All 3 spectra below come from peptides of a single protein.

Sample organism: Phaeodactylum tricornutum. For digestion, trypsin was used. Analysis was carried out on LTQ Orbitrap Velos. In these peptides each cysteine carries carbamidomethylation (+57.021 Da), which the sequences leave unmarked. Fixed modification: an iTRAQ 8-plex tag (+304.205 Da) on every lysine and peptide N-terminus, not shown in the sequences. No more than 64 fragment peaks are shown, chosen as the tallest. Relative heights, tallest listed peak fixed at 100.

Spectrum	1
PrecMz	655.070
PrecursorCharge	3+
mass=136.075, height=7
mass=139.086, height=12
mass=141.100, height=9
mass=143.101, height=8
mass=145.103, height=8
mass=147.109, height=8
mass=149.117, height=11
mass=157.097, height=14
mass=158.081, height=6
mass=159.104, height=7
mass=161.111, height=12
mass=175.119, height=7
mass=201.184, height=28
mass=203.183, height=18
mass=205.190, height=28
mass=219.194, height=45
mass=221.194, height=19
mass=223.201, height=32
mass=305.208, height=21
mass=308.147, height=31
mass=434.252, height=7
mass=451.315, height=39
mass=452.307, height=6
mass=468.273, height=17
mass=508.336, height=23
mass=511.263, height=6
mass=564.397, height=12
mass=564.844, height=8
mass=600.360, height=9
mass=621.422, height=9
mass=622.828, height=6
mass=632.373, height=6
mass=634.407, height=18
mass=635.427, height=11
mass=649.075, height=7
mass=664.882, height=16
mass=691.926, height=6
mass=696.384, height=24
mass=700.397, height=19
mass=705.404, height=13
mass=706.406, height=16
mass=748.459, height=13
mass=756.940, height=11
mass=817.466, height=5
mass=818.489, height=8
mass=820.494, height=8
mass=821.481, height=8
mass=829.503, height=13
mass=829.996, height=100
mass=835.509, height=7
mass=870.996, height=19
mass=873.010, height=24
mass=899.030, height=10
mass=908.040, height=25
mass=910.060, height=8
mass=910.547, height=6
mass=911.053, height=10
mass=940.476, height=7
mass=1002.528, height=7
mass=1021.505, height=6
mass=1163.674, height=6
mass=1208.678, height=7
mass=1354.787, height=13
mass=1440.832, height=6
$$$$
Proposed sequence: YLDKAEAIK (confident, 99%)
Fragment assignments: {"451.315": "y1", "564.397": "y2", "635.427": "y3", "835.509": "y5", "634.407": "y6++", "691.926": "y7++", "748.459": "y8++", "468.273": "b1", "696.384": "b3", "564.844": "b4++", "600.360": "b5++", "664.882": "b6++", "700.397": "b7++", "756.940": "b8++", "818.489": "y5-NH3", "136.075": "imm(Y)", "305.208": "whole tag"}

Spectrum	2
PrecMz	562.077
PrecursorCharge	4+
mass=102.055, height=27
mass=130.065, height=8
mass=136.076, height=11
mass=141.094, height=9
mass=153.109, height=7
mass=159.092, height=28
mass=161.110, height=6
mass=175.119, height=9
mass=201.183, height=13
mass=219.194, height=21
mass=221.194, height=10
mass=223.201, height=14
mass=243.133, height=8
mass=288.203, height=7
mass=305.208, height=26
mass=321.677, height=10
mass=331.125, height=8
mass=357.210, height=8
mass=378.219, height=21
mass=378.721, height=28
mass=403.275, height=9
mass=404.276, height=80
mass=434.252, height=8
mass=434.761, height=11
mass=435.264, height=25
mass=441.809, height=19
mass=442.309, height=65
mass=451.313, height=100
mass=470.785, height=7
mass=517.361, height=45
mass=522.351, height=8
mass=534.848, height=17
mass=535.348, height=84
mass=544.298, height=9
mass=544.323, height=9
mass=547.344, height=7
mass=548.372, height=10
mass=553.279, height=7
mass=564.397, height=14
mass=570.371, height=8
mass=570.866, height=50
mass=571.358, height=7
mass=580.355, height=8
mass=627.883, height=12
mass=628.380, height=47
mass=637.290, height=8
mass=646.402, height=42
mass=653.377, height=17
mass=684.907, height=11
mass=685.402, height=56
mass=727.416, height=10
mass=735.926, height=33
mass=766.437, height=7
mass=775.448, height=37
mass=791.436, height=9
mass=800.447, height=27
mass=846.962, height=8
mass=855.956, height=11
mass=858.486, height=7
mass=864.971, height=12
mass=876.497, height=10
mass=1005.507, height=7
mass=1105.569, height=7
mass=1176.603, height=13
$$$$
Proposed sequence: VIEETNDAWKK (confident, 99%)
Fragment assignments: {"451.313": "y1", "442.309": "y2++", "535.348": "y3++", "570.866": "y4++", "628.380": "y5++", "685.402": "y6++", "735.926": "y7++", "800.447": "y8++", "864.971": "y9++", "404.276": "b1", "517.361": "b2", "646.402": "b3", "775.448": "b4", "876.497": "b5", "1105.569": "b7", "1176.603": "b8", "727.416": "y7-NH3++", "791.436": "y8-H2O++", "855.956": "y9-H2O++", "858.486": "b5-H2O", "243.133": "int. IE", "331.125": "int. TND", "102.055": "imm(E)", "159.092": "imm(W)", "305.208": "whole tag"}

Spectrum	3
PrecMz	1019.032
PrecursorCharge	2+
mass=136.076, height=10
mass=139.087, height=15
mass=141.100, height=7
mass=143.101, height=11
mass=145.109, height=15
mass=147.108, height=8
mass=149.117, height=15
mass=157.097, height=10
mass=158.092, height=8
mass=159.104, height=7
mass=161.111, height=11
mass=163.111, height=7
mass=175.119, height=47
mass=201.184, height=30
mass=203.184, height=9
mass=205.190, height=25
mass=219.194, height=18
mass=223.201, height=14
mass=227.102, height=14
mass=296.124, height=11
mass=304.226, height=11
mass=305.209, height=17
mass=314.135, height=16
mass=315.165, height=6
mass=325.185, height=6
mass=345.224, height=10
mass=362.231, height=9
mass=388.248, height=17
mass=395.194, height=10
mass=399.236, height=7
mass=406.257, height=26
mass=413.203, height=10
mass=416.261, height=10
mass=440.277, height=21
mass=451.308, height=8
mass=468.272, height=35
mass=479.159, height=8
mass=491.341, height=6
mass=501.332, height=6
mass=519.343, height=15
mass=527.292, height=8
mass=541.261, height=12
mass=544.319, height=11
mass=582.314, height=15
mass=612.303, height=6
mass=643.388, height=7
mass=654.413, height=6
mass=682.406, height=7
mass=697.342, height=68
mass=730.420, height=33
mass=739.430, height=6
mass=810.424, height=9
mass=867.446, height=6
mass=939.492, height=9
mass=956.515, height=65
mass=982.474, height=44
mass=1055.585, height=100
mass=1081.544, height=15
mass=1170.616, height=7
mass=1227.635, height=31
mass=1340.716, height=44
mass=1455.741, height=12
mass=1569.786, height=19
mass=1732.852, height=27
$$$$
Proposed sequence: YNDIGDVPESVQAGIR (confident, 99%)
Fragment assignments: {"175.119": "y1", "345.224": "y3", "416.261": "y4", "544.319": "y5", "643.388": "y6", "730.420": "y7", "956.515": "y9", "1055.585": "y10", "1170.616": "y11", "1227.635": "y12", "1340.716": "y13", "1455.741": "y14", "1569.786": "y15", "468.272": "b1", "582.314": "b2", "697.342": "b3", "810.424": "b4", "867.446": "b5", "982.474": "b6", "1081.544": "b7", "158.092": "y1-NH3", "399.236": "y4-NH3", "527.292": "y5-NH3", "939.492": "y9-NH3", "440.277": "a1", "227.102": "int. PE", "296.124": "int. PES-H2O", "314.135": "int. PES", "315.165": "int. SVQ", "413.203": "int. VPES", "541.261": "int. PESVQ", "136.076": "imm(Y)"}

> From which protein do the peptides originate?
inorganic diphosphatase (PTTT1_LOCUS15833, A0A8J9S6N0).

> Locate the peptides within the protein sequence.
YNDIGDVPESVQAGIR (118-133), YLDKAEAIK (156-164), VIEETNDAWKK (165-175).

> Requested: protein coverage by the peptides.
They cover 36 of 190 residues (19%).